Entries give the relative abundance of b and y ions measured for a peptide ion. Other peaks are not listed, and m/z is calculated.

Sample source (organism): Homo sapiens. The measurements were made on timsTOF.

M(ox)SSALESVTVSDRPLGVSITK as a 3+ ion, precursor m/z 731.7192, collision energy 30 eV
393.144	56	b4
448.277	53	y4
506.228	79	b5
586.835	100	y11(2+)
635.271	53	b6
736.428	18	y14(2+)
779.944	50	y15(2+)
814.503	24	y8
844.465	54	y16(2+)
901.007	69	y17(2+)
936.525	70	y18(2+)
980.042	95	y19(2+)
1021.487	16	b10
1023.557	69	y20(2+)
1024.022	53	b20(2+)

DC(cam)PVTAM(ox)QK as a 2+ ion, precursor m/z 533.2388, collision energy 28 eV
276.065	38	b2
422.207	37	y3
493.244	25	y4
594.292	35	y5
693.360	49	y6
790.413	100	y7
791.306	25	b7

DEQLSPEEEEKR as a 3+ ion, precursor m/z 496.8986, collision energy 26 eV
245.077	50	b2
303.214	47	y2
373.135	44	b3
410.196	57	y6(2+)
458.722	100	y7(2+)
486.219	34	b4
502.238	95	y8(2+)
558.780	37	y9(2+)
561.299	18	y4
573.251	43	b5
622.810	33	y10(2+)
690.342	66	y5
819.384	58	y6
916.437	34	y7
1003.469	44	y8
1116.553	23	y9

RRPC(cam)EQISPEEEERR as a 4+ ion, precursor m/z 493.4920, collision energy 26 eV
359.678	91	y5(2+)
410.262	36	b3
414.201	72	b6(2+)
470.743	92	b7(2+)
472.725	54	y7(2+)
514.259	100	b8(2+)
516.241	72	y8(2+)
572.783	50	y9(2+)
627.306	78	b10(2+)
636.813	74	y10(2+)
691.828	84	b11(2+)
701.334	98	y11(2+)
718.348	57	y5
756.349	80	b12(2+)
820.870	70	b13(2+)
829.876	46	y13(2+)

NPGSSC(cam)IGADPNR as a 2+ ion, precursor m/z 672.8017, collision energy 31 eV
386.215	89	y3
572.279	57	y5
603.219	81	b6
629.300	100	y6
716.303	89	b7
742.384	59	y7
902.415	41	y8
959.389	49	b10
989.447	77	y9